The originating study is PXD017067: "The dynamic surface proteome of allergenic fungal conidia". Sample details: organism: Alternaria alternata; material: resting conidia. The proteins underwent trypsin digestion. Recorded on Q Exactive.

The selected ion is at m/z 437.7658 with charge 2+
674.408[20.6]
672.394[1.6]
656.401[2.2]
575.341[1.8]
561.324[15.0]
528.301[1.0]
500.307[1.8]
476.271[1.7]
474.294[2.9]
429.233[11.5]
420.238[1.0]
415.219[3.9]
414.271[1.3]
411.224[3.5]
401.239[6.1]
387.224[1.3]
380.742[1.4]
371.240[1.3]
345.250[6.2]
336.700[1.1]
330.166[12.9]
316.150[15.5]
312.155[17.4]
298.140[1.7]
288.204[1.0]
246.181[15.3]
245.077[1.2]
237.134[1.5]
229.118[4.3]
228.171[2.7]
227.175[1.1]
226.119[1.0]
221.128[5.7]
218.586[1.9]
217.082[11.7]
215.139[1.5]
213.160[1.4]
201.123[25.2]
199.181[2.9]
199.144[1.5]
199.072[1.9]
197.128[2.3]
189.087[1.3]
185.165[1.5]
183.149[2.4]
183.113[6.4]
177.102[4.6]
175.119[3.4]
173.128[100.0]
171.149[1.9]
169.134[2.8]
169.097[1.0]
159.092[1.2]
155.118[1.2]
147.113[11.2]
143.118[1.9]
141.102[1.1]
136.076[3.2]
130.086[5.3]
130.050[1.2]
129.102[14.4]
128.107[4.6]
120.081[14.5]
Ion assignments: 147.113 [y1 +K], 246.181 [y2 +V], 345.250 [y3 +V], 474.294 [y4 +E], 561.324 [y5 +S], 674.408 [y6 +L], 201.123 [b2 +SL], 401.239 [b4 +LS], 129.102 [y1-H2O], 130.086 [y1-NH3], 228.171 [y2-H2O], 656.401 [y6-H2O], 183.113 [b2-H2O], 173.128 [a2], 171.149 [internal-VV-CO], 189.087 [internal-SE-CO], 199.072 [internal-SE-H2O], 199.144 [internal-VV], 199.181 [internal-LL-CO], 217.082 [internal-SE], 227.175 [internal-LL], 229.118 [internal-EV], 298.140 [internal-SEV-H2O], 312.155 [internal-LSE-H2O], 316.150 [internal-SEV], 330.166 [internal-LSE], 415.219 [internal-SEVV], 429.233 [internal-LSEV]
Peptide: SLLSEVVK
Probability: 99%
Also possible: -
Modifications: none | Elemental formula: C39H71N9O13 | Monoisotopic mass: 873.5171 Da | Precursor error: -0.1 ppm | Intensity explained: 80% | Cleavages seen: 6 of 7 | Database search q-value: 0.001 | Neutral mass: 873.517 Da | Residues whose order the peaks leave open: S1-L2